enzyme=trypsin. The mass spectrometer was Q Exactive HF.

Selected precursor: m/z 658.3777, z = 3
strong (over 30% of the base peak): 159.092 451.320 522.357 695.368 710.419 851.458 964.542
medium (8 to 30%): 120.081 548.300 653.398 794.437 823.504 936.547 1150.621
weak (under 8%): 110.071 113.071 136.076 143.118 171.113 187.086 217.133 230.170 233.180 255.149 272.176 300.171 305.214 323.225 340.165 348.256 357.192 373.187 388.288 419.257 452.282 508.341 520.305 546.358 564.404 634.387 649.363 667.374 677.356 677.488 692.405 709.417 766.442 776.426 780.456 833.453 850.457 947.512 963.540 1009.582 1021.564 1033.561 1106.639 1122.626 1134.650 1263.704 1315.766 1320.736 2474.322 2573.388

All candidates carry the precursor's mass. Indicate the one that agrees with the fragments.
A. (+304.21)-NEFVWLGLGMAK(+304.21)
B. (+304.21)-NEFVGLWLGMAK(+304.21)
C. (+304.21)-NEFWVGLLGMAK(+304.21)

Answer: B
How many b and y ions does each candidate match? 12 for A, 15 for B and 11 for C.

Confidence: very high, 99%
Matched peaks: 451.32 (y1) | 522.36 (y2) | 653.40 (y3) | 710.42 (y4) | 823.50 (y5) | 1009.58 (y6) | 419.26 (b1) | 548.30 (b2) | 695.37 (b3) | 794.44 (b4) | 851.46 (b5) | 964.54 (b6) | 1150.62 (b7) | 1263.70 (b8) | 1320.74 (b9) | 692.41 (y4-H2O) | 677.36 (b3-H2O) | 776.43 (b4-H2O) | 833.45 (b5-H2O) | 947.51 (b6-NH3) | 520.31 (a2) | 667.37 (a3) | 766.44 (a4) | 936.55 (a6) | 1122.63 (a7) | 143.12 (internal GL-CO) | 171.11 (internal GL) | 272.18 (internal LW-CO) | 300.17 (internal LW) | 357.19 (internal GLW) | 373.19 (internal LGMA) | 120.08 (F immonium) | 159.09 (W immonium) | 305.21 (whole tag)